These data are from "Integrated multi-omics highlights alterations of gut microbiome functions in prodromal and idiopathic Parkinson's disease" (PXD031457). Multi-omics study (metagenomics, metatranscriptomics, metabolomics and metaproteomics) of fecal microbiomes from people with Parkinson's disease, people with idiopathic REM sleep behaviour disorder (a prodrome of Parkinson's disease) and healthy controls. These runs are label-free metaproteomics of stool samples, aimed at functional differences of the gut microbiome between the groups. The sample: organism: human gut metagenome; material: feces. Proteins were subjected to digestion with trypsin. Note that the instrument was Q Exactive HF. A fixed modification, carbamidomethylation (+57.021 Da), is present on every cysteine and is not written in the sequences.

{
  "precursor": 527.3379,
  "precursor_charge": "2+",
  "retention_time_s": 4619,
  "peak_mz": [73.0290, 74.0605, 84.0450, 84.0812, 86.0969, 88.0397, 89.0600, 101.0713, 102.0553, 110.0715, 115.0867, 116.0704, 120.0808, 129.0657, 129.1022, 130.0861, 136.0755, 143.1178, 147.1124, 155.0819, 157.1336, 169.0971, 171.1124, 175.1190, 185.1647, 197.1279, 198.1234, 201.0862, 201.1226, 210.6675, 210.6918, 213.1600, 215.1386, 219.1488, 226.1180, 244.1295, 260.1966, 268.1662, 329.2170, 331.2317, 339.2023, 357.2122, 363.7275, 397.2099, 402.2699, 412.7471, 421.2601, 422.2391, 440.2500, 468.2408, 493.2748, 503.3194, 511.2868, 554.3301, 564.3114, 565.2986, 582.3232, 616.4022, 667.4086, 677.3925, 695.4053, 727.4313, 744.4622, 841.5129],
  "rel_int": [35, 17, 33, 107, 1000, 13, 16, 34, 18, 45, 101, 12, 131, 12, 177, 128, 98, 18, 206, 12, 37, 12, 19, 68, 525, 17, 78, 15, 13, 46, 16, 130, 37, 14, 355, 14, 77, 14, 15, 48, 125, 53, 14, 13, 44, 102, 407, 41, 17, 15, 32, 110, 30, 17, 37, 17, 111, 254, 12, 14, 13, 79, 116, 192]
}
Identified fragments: 147.1124: y1 +K; 260.1966: y2 +L; 331.2317: y3 +A; 402.2699: y4 +A; 503.3194: y5 +T; 616.4022: y6 +L; 744.4622: y7 +Q; 841.5129: y8 +P; 421.2601: y8^2; 213.1600: b2 +IV; 129.1022: y1-18; 130.0861: y1-17; 727.4313: y7-17; 363.7275: y7-18^2; 412.7471: y8-17^2; 185.1647: a2; 197.1279: internal VP; 198.1234: internal PQ-28; 215.1386: internal LT; 226.1180: internal PQ; 244.1295: internal TAA; 339.2023: internal PQL; 357.2122: internal LTAA; 440.2500: internal PQLT; 511.2868: internal PQLTA; 582.3232: internal PQLTAA; 74.0605: Imm-T; 84.0450: Imm-Q-17; 84.0812: Imm-K-17; 86.0969: Imm-L/I; 101.0713: Imm-Q
Sequence: IVPQLTAALK
Assignment confidence: 99%
Molecular formula: C49H88N12O13
Theoretical neutral mass: 1052.6594 Da
Mass error: +1.8 ppm
Intensity explained: 82%
Backbone bonds with an ion: 8 of 9
Observed mass: 1052.661 Da
Stretches of unproven order: I1-V2